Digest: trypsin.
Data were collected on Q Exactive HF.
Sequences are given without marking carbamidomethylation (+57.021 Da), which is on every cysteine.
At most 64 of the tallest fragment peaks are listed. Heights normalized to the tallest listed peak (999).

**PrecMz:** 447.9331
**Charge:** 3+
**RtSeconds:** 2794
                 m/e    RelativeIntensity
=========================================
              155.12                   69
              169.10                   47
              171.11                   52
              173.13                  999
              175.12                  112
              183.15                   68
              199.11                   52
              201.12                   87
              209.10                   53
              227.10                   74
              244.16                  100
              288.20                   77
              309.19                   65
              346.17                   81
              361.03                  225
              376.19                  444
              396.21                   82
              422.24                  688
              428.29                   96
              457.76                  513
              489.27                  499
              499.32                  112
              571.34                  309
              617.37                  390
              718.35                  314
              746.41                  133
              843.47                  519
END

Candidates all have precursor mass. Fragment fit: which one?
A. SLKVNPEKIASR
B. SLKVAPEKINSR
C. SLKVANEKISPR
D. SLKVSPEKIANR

Candidate B: SLKVAPEKINSR. Counting the matched b and y ions gives 5 for A, 13 for B, 8 for C and 5 for D.

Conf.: 0.99
Interpreted peaks: y1 +R at 175.12, y3 +NS at 376.19, y4 +I at 489.27, y5 +K at 617.37, y5++ at 309.19, y6 +E at 746.41, y7 +P at 843.47, y7++ at 422.24, y8++ +A at 457.76, y10++ +KV at 571.34, b2 +SL at 201.12, b4 +KV at 428.29, b5 +A at 499.32, a2 at 173.13, int AP at 169.10, int VA at 171.11, int PE-CO at 199.11, int PE at 227.10